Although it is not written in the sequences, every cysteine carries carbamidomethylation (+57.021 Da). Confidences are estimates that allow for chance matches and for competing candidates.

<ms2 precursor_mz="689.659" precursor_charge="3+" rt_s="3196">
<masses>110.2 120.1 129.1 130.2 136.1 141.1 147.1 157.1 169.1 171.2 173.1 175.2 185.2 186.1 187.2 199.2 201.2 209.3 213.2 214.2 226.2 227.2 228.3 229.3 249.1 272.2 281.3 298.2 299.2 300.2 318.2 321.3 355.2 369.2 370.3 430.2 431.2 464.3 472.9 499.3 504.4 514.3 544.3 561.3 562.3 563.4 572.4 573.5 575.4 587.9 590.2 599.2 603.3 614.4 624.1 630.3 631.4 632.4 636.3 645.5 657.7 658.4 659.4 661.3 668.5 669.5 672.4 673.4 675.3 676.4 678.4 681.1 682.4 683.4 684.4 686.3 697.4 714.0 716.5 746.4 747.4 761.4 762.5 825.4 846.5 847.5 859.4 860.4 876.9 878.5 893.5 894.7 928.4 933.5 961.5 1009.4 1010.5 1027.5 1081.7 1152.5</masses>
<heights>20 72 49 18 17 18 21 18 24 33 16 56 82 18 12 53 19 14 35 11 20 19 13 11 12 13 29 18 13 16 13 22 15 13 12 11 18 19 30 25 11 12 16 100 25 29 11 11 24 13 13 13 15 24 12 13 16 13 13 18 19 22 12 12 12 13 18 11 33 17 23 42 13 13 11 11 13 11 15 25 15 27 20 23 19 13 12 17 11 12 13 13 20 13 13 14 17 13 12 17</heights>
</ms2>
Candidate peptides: {"IVEDSPKEEFFANPSSDR": "99%"}
Calculated monoisotopic mass: 2065.9593 Da
Matched intensity: 28%
Cleavages seen: 10 of 17
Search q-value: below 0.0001
Observed mass: 2065.955 Da
Fragment annotation:
m/z 120.1: F immonium
m/z 175.2: y1
m/z 185.2: a2
m/z 213.2: b2
m/z 464.3: y4
m/z 514.3: b9^2
m/z 544.3: b5
m/z 561.3: y5
m/z 562.3: y5 iso1
m/z 587.9: b10^2
m/z 661.3: b11^2
m/z 675.3: y6
m/z 676.4: y6 iso1
m/z 714.0: y12^2
m/z 746.4: y7
m/z 747.4: y7 iso1
m/z 893.5: y8
m/z 1027.5: b9

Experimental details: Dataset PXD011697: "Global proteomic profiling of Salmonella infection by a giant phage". Cells pelleted, boiled in SDS buffer, separated on 12% SDS-PAGE, each lane cut into six slices, reduced (TCEP), alkylated (iodoacetamide), trypsin digested in gel; HPLC-ESI-MS/MS on Orbitrap Fusion Lumos. The sample: organism: Salmonella enterica serovar Typhimurium; material: cells; medium: M9CA medium with glucose. Peptides were produced with trypsin as the protease. Mass spectrometer used: Orbitrap Fusion Lumos. Fragments were measured at unit resolution, so match them within 0.5 m/z.